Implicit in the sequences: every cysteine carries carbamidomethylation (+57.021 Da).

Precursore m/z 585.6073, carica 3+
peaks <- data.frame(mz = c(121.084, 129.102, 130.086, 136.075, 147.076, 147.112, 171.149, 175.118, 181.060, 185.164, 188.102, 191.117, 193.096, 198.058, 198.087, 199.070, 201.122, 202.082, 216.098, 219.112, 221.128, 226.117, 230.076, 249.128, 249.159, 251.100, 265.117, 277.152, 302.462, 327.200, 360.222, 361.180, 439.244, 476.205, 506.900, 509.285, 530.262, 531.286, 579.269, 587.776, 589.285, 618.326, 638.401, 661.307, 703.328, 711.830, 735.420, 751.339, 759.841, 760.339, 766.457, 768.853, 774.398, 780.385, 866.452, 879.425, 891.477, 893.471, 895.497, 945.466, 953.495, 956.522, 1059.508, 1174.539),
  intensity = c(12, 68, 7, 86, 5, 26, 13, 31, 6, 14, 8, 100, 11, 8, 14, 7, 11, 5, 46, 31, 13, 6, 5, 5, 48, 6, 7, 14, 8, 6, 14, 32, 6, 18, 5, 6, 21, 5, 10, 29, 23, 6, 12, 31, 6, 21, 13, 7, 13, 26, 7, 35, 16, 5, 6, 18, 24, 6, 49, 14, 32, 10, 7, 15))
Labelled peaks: y1 175.118 | y3 361.180 | y4 476.205 | y5 589.285 | y7 774.398 | y9 945.466 | y10 1059.508 | y10++ 530.262 | y11 1174.539 | y11++ 587.776 | y12++ 661.307 | y13++ 711.830 | y14++ 768.853 | b2 219.112 | y11-NH3++ 579.269 | y13-NH3++ 703.328 | y14-H2O++ 759.841 | y14-NH3++ 760.339 | a2 191.117 | internal NT-CO 188.102 | internal NT-H2O 198.087 | internal DN-CO 202.082 | internal NT 216.098 | internal DN 230.076
Peptide: AFNTFDNGNGKIDGER [99%]
Modifications: none | Formula: C74H111N23O27 | Monoisotopic mass: 1753.8020 Da | Matched intensity: 47% | Cleavages seen: 11 of 15 | Protein match: EF-hand domain-containing protein (100115182, K7IPE2) | Residues: 152-167

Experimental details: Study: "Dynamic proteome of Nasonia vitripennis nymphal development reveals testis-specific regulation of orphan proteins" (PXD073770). Species sampled: Nasonia vitripennis. Protease: trypsin. Instrument of acquisition: Q Exactive HF.